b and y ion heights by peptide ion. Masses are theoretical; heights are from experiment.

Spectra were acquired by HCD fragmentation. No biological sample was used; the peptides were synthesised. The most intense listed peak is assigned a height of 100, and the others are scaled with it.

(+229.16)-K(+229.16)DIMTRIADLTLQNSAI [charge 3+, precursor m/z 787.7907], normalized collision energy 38
132.102 19 y1
203.139 18 y2
290.171 2 y3
294.218 3 b1(2+)
351.731 34 b2(2+)
408.273 5 b3(2+)
473.793 2 b4(2+)
524.317 2 b5(2+)
587.428 5 b1
602.368 10 b6(2+)
658.910 2 b7(2+)
694.428 7 b8(2+)
702.455 19 b2
708.396 4 y13(2+)
751.942 100 b9(2+)
808.484 29 b10(2+)
859.008 94 b11(2+)
915.550 69 b12(2+)
979.579 55 b13(2+)
1036.601 24 b14(2+)
1080.117 7 b15(2+)
1115.635 2 b16(2+)

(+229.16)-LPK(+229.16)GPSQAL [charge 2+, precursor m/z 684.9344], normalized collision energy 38
132.102 3 y1
203.139 2 y2
331.198 1 y3
343.254 100 b1
427.797 15 b4(2+)
440.307 2 b2
476.323 2 b5(2+)
513.811 11 y8(2+)
515.282 3 y5
519.839 17 b6(2+)
572.304 5 y6
583.869 50 b7(2+)
619.387 28 b8(2+)
797.565 2 b3
929.562 5 y7
1026.615 67 y8

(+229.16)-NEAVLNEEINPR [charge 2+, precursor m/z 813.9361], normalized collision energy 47
175.119 42 y1
272.172 56 y2
344.213 54 b1
386.215 9 y3
473.256 92 b2
499.299 23 y4
544.293 100 b3
628.341 10 y5
643.361 71 b4
756.445 22 b5
870.488 13 b6
984.511 4 y8
999.531 5 b7
1083.579 2 y9
1128.573 2 b8
1154.616 2 y10
1452.753 1 b11

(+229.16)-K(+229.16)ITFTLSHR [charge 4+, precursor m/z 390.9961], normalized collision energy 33
156.593 5 y2(2+)
175.119 27 y1
200.109 6 y3(2+)
256.651 3 y4(2+)
294.218 9 b1(2+)
312.178 14 y2
350.760 22 b2(2+)
399.210 76 y3
401.284 100 b3(2+)
474.818 57 b4(2+)
512.294 25 y4
525.342 39 b5(2+)
581.884 2 b6(2+)
613.342 9 y5
801.560 1 b3

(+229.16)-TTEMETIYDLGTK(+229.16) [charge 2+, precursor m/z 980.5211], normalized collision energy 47
331.218 55 b1
376.276 38 y1
432.266 37 b2
477.323 14 y2
534.345 23 y3
561.308 100 b3
647.429 23 y4
692.349 38 b4
762.456 4 y5
821.391 56 b5
922.439 21 b6
925.519 3 y6
1035.523 2 b7
1313.613 3 b9

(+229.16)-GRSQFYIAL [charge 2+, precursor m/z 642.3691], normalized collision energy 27
132.102 5 y1
203.139 15 y2
316.223 3 y3
329.695 3 b4(2+)
403.230 6 b5(2+)
443.293 1 b2
479.286 2 y4
484.761 29 b6(2+)
541.303 93 b7(2+)
576.822 100 b8(2+)
658.383 1 b4
968.515 7 b6
1081.599 7 b7
1152.636 2 b8

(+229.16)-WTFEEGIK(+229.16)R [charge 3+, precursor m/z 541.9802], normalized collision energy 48
175.119 100 y1
266.692 3 y2(2+)
351.745 39 y4(2+)
416.250 69 b1
480.787 2 y6(2+)
517.297 82 b2
532.377 5 y2
554.322 5 y7(2+)
604.845 10 y8(2+)
664.366 30 b3
702.482 11 y4
793.408 27 b4
831.525 6 y5
922.451 9 b5
960.568 5 y6
979.472 14 b6
1092.556 2 b7
1107.636 5 y7
1208.684 9 y8

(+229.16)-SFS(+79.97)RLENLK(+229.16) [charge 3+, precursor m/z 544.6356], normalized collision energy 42
245.184 2 y2(2+)
302.205 1 y3(2+)
317.202 22 b1
376.276 100 y1
464.271 12 b2
489.360 41 y2
501.319 10 y6(2+)
603.403 43 y3
732.445 19 y4
845.529 11 y5

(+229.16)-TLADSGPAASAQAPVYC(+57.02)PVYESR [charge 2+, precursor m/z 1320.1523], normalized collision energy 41
175.119 21 y1
262.151 35 y2
331.218 70 b1
391.194 5 y3
444.302 57 b2
515.339 30 b3
554.257 8 y4
630.366 100 b4
717.398 25 b5
750.378 25 y6
774.419 28 b6
910.409 13 y7
942.509 18 b8
1013.547 13 b9
1073.472 9 y8
1100.578 4 b10
1171.616 5 b11
1269.593 20 y10
1299.674 5 b12
1340.630 8 y11

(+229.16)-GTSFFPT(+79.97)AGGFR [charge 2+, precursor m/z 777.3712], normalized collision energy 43
175.119 67 y1
287.192 26 b1
322.187 7 y2
379.209 5 y3
388.239 29 b2
436.230 15 y4
475.271 65 b3
507.267 31 y5
622.340 100 b4
769.408 56 b5

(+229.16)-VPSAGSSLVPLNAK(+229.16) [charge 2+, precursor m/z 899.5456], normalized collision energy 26
329.239 100 b1
376.276 11 y1
426.291 1 b2
447.313 7 y2
513.323 2 b3
561.356 6 y3
584.361 5 b4
641.382 2 b5
674.440 1 y4
728.414 3 b6
735.430 24 y13(2+)
771.493 79 y5
815.446 4 b7
870.561 10 y6
928.530 10 b8
983.645 3 y7
1027.599 30 b9
1070.677 3 y8
1157.709 2 y9
1214.731 5 y10
1237.735 2 b11
1285.768 2 y11
1351.778 1 b12
1372.800 1 y12
1422.815 2 b13
1469.853 43 y13

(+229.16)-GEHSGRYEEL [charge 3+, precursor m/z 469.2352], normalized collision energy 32
132.102 37 y1
261.145 2 y2
277.150 56 b3(2+)
287.192 5 b1
320.666 15 b4(2+)
416.234 92 b2
427.228 11 b6(2+)
495.736 3 y8(2+)
508.759 4 b7(2+)
553.293 6 b3
573.281 58 b8(2+)
637.802 100 b9(2+)
766.373 29 y6
853.405 55 y7